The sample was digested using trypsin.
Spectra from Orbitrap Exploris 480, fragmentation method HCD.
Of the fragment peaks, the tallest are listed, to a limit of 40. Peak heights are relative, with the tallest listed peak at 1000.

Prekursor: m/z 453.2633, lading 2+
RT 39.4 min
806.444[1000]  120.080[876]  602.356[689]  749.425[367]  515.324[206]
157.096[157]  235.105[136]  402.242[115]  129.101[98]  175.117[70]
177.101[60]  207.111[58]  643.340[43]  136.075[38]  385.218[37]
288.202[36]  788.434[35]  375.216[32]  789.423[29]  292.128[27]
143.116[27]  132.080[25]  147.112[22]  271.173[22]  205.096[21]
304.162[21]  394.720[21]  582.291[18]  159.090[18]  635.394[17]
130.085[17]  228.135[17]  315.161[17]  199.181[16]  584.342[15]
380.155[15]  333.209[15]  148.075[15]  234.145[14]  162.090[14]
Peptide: VGFSLNLR
Confidence in the match: 99%
PTMs: none | Backbone bonds with an ion: 7 of 7 | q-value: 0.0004 | Precursor neutral mass: 904.512 Da | Stretches of unproven order: none
Interpreted peaks:
* 806.44 = y7
* 120.08 = imm F
* 602.36 = y5
* 749.43 = y6
* 515.32 = y4
* 157.10 = b2
* 235.11 = internal-FS
* 402.24 = y3
* 129.10 = a2
* 175.12 = y1
* 177.10 = internal-GF-CO
* 207.11 = internal-FS-CO
* 385.22 = y3-NH3
* 288.20 = y2
* 788.43 = y7-H2O
* 375.22 = y6++
* 789.42 = y7-NH3
* 292.13 = internal-GFS
* 271.17 = y2-NH3
* 205.10 = internal-GF
* 304.16 = b3
* 394.72 = y7-H2O++
* 315.16 = internal-SLN
* 584.34 = y5-H2O